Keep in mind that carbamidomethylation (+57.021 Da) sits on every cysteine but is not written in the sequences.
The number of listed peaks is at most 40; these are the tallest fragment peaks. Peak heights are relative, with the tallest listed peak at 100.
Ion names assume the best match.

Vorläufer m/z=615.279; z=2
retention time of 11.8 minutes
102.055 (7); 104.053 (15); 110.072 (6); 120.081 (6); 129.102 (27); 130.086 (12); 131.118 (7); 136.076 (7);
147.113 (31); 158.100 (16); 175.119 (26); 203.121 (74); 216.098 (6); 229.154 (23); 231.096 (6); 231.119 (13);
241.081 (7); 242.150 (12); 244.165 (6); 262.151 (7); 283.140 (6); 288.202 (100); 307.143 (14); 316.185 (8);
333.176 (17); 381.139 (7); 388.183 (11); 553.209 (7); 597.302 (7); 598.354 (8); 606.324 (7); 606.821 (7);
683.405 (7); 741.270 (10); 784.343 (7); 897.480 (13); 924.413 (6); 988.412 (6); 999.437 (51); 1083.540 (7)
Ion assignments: 175.119: y1+; 262.151: y2+; 784.343: y6+; 999.437: y9+; 231.119: b2+; 924.413: y8-H2O+; 203.121: a2+; 216.098: internal-GGT; 102.055: imm. E; 104.053: imm. M; 136.076: imm. Y
Best candidate: MVGGTTYEESR
Confidence: 0.70

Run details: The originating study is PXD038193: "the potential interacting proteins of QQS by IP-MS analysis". The sample comes from Arabidopsis thaliana. Experimental condition: material: anthers; time: flower stage 12-15; genotype: QQS overexpression (35S:QQS-GFP); extract: anti-GFP immunoprecipitation. The protein sample was treated with trypsin for digestion. Measured on LTQ (HCD).